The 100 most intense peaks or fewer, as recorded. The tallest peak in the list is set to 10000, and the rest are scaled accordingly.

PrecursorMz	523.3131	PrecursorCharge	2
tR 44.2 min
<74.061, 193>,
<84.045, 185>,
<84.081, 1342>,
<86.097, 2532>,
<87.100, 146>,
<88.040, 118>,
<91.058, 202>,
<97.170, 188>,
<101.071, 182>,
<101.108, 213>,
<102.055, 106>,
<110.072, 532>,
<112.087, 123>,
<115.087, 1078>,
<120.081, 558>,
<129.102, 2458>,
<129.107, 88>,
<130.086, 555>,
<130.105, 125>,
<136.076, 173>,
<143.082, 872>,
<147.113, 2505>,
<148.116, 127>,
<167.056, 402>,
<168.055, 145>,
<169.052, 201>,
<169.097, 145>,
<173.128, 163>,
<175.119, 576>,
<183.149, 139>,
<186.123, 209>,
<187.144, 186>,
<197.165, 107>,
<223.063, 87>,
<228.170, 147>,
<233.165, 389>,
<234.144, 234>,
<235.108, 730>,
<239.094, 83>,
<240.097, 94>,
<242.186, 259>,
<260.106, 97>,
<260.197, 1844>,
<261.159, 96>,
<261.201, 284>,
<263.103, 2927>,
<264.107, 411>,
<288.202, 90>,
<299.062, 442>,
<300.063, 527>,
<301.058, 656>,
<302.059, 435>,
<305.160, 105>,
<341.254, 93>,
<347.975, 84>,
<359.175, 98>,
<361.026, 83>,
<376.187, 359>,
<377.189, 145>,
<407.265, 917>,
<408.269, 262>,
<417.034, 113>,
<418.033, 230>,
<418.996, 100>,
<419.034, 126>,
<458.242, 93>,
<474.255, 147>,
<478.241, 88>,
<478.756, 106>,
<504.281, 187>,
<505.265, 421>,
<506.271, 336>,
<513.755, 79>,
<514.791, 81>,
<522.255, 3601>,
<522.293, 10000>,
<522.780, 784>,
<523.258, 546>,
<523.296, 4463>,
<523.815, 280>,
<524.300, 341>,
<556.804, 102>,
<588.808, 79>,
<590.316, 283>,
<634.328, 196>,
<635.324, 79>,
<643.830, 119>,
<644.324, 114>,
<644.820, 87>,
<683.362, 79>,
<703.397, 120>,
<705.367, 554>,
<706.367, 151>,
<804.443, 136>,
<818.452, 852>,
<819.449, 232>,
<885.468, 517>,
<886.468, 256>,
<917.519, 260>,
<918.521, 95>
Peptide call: KVIAQYPAR (99%)
PTMs: none
Molecular formula: C48H80N14O12
Backbone bonds with an ion: 5 of 8
From protein: Exocyst complex component 1 (Sec3, Q9VVG4)
Location: 806-814
Organism: Drosophila melanogaster
Residues whose order the peaks leave open: Q5-A8
Marked peaks: Imm-Q-NH3 = 84.05; Imm-K-NH3 = 84.08; Imm-L/I = 86.10; Imm-L/I isotope = 87.10; Imm-Q = 101.07; a1 = 101.11; Imm-R-NH3 = 112.09; Imm-Y = 136.08; y1 = 175.12; b2 = 228.17; b3 = 341.25; y5 = 634.33; y6 = 705.37; y6 isotope = 706.37; y7 = 818.45; y7 isotope = 819.45; y8 = 917.52; y8 isotope = 918.52

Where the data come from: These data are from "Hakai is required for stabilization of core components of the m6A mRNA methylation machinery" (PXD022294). Sample organism: Drosophila melanogaster. Sample conditions: strain: S2R+; material: cells; genotype: control knockdown (lacZ dsRNA). Proteolysis: trypsin. Setup: Q Exactive Plus, HCD.